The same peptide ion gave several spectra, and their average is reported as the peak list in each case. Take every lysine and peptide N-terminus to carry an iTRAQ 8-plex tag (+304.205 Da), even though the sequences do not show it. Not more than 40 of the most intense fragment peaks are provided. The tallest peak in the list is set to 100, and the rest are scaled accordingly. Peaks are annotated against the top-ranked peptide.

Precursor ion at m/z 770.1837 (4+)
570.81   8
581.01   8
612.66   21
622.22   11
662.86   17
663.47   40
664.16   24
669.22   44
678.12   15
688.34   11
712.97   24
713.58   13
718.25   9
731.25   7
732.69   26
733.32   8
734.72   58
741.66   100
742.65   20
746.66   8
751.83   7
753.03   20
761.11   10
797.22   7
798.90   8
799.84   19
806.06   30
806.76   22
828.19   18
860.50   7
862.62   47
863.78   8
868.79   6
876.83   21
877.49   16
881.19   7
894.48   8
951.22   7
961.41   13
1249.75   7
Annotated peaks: 663.47: y8^2+, 712.97: y9^2+ +V, 741.66: y10^2+ +G, 806.06: y11^2+ +E, 862.62: y12^2+ +L, 894.48: b6, 678.12: b10^2+, 734.72: b11^2+ +L, 798.90: b12^2+ +E, 877.49: b6-17 or b14^2+
Plausible peptides:
- GQGIYAFVTLLEGVPYSEELRK | 0.90
Monoisotopic mass: 3076.7058 Da
Intensity explained: 45%
Protein match: Acetyl-coenzyme A synthetase, chloroplastic/glyoxysomal (ACS, B9DGD6)
Residues: 652-673
Order not fixed by the main ion series: G1-A6, F7-L10, P15-K22

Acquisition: Sample organism: Arabidopsis thaliana. The fragments were produced by CID. Expect fragment mass errors of up to 0.5 m/z.